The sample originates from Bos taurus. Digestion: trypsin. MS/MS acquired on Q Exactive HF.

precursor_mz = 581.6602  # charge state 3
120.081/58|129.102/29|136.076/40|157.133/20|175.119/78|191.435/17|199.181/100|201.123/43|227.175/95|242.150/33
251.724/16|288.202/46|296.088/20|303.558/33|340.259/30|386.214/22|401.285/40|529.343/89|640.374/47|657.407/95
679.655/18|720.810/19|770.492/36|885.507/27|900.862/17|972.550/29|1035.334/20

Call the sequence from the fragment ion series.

For precursor m/z 581.6602 and charge 3+: neutral mass 1741.959 Da.

Reading the y ions from the C-terminus, with water plus a proton (19.018) as the start:
y1 175.119: +156.101 = R
y2 288.202: +113.083 = L/I
y3 401.285: +113.083 = L/I
y4 529.343: +128.058 = Q
y5 657.407: +128.064 = Q
y6 770.492: +113.085 = L/I
y7 885.507: +115.015 = D
y8 972.550: +87.043 = S
From the end of the y ladder to the whole peptide (MH+): 770.42 = a stretch of undetermined residues

b series | from N-terminus | start H+ (1.007):
b2 227.175: +226.168 = tentatively L/I + L/I
b3 340.259: +113.084 = L/I

The complement of y 972.550 lies 431.16 from b 340.259: a stretch of undetermined residues

These singly charged ions give only part of the sequence: (226.168 Da)L(431.16 Da)SDLQQLLR. Read L as L or I.

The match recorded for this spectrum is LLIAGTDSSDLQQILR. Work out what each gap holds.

- LL: calculated 226.168, observed 226.168
- AGTDS: calculated 431.165, observed 431.16
Total: 1741.957 Da calculated, 1741.959 Da from the precursor.

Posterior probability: 0.99
Fragment matches: 175.119: y1 +R, 288.202: y2 +L, 401.285: y3 +I, 529.343: y4 +Q, 657.407: y5 +Q, 770.492: y6 +L, 885.507: y7 +D, 972.550: y8 +S, 227.175: b2 +LL, 340.259: b3 +I, 640.374: y5-17, 199.181: a2, 242.150: internal-LQ